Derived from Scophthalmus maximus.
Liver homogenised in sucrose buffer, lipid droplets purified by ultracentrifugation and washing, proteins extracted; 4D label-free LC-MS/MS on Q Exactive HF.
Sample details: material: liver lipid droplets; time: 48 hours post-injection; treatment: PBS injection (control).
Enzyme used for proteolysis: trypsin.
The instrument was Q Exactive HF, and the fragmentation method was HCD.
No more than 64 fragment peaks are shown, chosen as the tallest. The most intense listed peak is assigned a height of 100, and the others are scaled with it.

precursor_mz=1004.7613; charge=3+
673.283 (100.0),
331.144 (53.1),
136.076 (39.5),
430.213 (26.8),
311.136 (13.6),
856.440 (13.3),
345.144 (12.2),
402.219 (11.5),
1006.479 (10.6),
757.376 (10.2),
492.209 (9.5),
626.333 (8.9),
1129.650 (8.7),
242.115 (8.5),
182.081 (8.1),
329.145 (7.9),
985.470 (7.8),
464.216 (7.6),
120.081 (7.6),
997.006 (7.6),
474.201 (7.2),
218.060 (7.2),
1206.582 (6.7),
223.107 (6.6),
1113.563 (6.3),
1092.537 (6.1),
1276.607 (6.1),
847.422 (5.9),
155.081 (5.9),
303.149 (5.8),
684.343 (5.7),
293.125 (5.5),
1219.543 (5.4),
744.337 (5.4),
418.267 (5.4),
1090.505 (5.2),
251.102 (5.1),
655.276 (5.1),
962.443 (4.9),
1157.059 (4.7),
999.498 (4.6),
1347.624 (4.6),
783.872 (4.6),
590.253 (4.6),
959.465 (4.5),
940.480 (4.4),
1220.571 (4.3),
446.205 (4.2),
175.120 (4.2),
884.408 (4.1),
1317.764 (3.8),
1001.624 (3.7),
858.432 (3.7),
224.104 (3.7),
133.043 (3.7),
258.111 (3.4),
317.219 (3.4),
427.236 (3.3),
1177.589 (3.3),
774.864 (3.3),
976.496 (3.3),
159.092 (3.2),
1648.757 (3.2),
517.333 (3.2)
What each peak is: 182.081 [y1], 345.144 [y2], 673.283 [y6], 218.060 [b2], 331.144 [b3], 430.213 [b4], 626.333 [b6], 757.376 [b7], 856.440 [b8], 1276.607 [b11], 655.276 [y6-H2O], 133.043 [a1], 303.149 [a3], 402.219 [a4], 155.081 [PG internal], 223.107 [SY-CO internal], 224.104 [PGS-H2O internal], 242.115 [PGS internal], 251.102 [SY internal], 258.111 [EQ internal], 329.145 [PGSS internal], 427.236 [VPVM internal], 492.209 [PGSSY internal], 684.343 [PVMVEQ internal], 136.076 [Y immonium]
Peptide candidates:
#1 C[Carbamidomethyl]GLVPVMVEQYDQEQC[Carbamidomethyl]SSTGAPGSSYY, 0.99
Mass error: -0.1 ppm | Cleavages seen: 10 of 26 | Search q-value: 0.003 | Measured neutral mass: 3011.262 Da | Order taken from the database: C1-G2, P5-V6, E9-Y11, D12-A21, P22-S25